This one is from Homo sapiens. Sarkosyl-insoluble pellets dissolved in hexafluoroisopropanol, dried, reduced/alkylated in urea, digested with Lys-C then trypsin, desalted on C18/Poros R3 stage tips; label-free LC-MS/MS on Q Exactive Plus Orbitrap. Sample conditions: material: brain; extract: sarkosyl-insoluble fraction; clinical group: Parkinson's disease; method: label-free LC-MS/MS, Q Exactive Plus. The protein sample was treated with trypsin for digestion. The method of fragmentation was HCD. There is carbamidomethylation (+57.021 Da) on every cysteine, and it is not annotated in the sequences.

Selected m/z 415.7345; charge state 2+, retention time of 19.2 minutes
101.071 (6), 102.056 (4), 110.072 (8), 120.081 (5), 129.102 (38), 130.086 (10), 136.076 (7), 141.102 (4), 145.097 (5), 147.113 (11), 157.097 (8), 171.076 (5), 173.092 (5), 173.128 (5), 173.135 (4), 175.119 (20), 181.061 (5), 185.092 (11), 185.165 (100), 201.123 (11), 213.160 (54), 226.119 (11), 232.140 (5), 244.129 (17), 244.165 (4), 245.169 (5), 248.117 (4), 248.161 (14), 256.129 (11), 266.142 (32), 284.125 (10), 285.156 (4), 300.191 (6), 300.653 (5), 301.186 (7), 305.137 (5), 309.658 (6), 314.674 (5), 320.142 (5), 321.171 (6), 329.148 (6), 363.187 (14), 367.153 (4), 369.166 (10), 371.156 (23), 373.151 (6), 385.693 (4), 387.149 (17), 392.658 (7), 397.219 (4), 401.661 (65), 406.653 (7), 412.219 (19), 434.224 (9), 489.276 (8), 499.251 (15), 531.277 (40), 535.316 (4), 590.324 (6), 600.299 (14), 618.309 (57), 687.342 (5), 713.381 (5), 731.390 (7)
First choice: VLSPADKT
Conf.: almost certain, 99%
Runners-up: n/a
PTMs: none | Molecular formula: C36H63N9O13 | Calculated monoisotopic mass: 829.4545 Da | Precursor error: -0.1 ppm | Bonds covered: 6 of 7 | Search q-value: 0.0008 | Protein: Hemoglobin subunit alpha (HBA1, P69905) | Position in protein: 2-9 | Cleavage: one end was not made by the enzyme | Order not fixed by the main ion series: K7-T8
Fragment matches: 102.056 [y1-H2O], 157.097 [int(SP-CO)], 173.128 [int(LS-CO)], 185.092 [int(SP)], 185.165 [a2], 201.123 [int(LS)], 213.160 [b2], 244.129 [int(DK)], 248.161 [y2], 256.129 [int(SPA)], 266.142 [y5(2+)], 284.125 [int(PAD)], 300.191 [b3], 300.653 [y6-H2O(2+)], 309.658 [y6(2+)], 363.187 [y3], 371.156 [int(SPAD)], 412.219 [int(PADK)], 434.224 [y4], 531.277 [y5], 600.299 [y6-H2O], 618.309 [y6], 713.381 [y7-H2O], 731.390 [y7]